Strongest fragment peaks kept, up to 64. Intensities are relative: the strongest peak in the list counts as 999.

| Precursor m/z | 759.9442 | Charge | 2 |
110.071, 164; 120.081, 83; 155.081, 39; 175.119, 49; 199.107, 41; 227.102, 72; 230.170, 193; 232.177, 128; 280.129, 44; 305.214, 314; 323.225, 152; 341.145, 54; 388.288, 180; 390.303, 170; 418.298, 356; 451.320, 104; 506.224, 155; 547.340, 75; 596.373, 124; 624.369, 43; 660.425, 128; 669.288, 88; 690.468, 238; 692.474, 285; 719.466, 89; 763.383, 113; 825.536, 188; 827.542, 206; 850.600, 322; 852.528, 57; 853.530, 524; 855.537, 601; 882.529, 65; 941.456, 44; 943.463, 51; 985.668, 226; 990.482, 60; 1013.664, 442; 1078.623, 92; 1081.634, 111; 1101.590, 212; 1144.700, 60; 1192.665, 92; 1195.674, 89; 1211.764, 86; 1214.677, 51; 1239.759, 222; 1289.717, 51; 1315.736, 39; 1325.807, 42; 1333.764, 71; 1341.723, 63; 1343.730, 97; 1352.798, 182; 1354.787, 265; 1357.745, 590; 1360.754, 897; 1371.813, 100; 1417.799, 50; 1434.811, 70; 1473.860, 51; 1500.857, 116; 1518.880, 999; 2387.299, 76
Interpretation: [TMTpro]-IK[TMTpro]YPENF
P(correct): 0.85
Theoretical neutral mass: 1517.8739 Da; Error: -0.0 ppm; Intensity explained: 34%; Backbone bonds with an ion: 4 of 6; Neutral mass: 1517.874 Da; Cleavage: one end was not made by the enzyme
Peak identities:
110.071, 164 [?]; 120.081, 83 [immonium F]; 155.081, 39 [?]; 175.119, 49 [?]; 199.107, 41 [?]; 227.102, 72 [?]; 230.170, 193 [?]; 232.177, 128 [?]; 280.129, 44 [y2+]; 305.214, 314 [intact tag]; 323.225, 152 [?]; 341.145, 54 [internal PEN]; 388.288, 180 [?]; 390.303, 170 [a1+]; 418.298, 356 [b1+]; 451.320, 104 [?]; 506.224, 155 [y4+]; 547.340, 75 [?]; 596.373, 124 [?]; 624.369, 43 [?]; 660.425, 128 [?]; 669.288, 88 [y5+]; 690.468, 238 [?]; 692.474, 285 [?]; 719.466, 89 [?]; 763.383, 113 [?]; 825.536, 188 [?]; 827.542, 206 [?]; 850.600, 322 [b2+]; 852.528, 57 [?]; 853.530, 524 [?]; 855.537, 601 [?]; 882.529, 65 [?]; 941.456, 44 [?]; 943.463, 51 [?]; 985.668, 226 [a3+]; 990.482, 60 [?]; 1013.664, 442 [b3+]; 1078.623, 92 [?]; 1081.634, 111 [?]; 1101.590, 212 [y6+]; 1144.700, 60 [?]; 1192.665, 92 [?]; 1195.674, 89 [?]; 1211.764, 86 [a5+]; 1214.677, 51 [?]; 1239.759, 222 [b5+]; 1289.717, 51 [?]; 1315.736, 39 [?]; 1325.807, 42 [?]; 1333.764, 71 [?]; 1341.723, 63 [?]; 1343.730, 97 [?]; 1352.798, 182 [?]; 1354.787, 265 [?]; 1357.745, 590 [?]; 1360.754, 897 [?]; 1371.813, 100 [?]; 1417.799, 50 [?]; 1434.811, 70 [?]; 1473.860, 51 [?]; 1500.857, 116 [?]; 1518.880, 999 [prec+]; 2387.299, 76 [?]

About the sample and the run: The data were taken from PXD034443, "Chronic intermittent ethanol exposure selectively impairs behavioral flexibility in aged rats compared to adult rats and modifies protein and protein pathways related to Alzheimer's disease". Source species: Rattus norvegicus. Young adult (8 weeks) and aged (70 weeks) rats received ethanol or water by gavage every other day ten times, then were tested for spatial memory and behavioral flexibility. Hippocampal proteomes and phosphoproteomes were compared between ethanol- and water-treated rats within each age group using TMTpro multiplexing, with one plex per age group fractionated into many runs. For digestion, trypsin was used. MS used: Q Exactive HF.